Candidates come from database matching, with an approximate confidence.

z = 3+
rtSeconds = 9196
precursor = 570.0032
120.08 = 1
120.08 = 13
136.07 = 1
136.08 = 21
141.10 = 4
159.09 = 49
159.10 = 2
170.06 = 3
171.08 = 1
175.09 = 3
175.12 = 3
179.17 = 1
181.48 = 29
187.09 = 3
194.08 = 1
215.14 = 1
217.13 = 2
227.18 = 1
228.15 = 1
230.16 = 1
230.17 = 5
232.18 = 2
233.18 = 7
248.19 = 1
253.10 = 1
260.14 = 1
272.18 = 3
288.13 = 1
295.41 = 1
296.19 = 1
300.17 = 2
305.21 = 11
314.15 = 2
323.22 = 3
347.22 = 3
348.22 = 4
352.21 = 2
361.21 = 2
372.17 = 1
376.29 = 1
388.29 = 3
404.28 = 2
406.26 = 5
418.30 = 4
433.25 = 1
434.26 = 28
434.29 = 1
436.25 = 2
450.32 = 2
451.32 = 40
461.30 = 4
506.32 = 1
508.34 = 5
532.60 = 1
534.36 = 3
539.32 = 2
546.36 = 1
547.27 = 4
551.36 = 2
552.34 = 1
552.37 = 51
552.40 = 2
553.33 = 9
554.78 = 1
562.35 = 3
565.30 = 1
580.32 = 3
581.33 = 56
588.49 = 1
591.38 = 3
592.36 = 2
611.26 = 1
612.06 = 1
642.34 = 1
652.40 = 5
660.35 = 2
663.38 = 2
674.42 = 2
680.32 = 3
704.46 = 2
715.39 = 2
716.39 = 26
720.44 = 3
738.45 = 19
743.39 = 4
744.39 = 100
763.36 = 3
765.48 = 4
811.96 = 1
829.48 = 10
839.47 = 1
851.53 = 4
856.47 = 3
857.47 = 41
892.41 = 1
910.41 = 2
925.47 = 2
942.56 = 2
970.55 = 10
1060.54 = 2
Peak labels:
mz,ion
451.32,y1 +K(tmtpro)
552.37,y2 +T
738.45,y3 +W
851.53,y4 +L
434.26,b1 +(tmtpro)-E
581.33,b2 +F
744.39,b3 +Y
857.47,b4 +I
970.55,b5 +L
434.29,y1-17
534.36,y2-18
720.44,y3-18
361.21,y3-17^2
839.47,b4-18
406.26,a1
553.33,a2
716.39,a3
829.48,a4
942.56,a5
227.18,int IL
260.14,int WT-28
272.18,int LW-28
288.13,int WT
300.17,int LW
120.08,immonium F
136.08,immonium Y
159.09,immonium W
305.21,whole tag
Assignment: (tmtpro)-EFYILWTK(tmtpro) [99%]
Modifications: a TMTpro tag on the N-terminus and a TMTpro tag on K8 | Theoretical neutral mass: 1706.9893 Da | Error: -0.9 ppm | Observed mass: 1706.988 Da | Order taken from the database: none

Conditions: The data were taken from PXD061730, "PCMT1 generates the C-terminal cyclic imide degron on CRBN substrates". The study covers Homo sapiens and Mus musculus. Conditions of this sample: run type: fraction series; material: hippocampus; tmt channels: wild type and Crbn knockout mice (4 each); fraction: 10. Peptides were generated by digestion with trypsin. Spectra from Orbitrap Eclipse, fragmentation method HCD.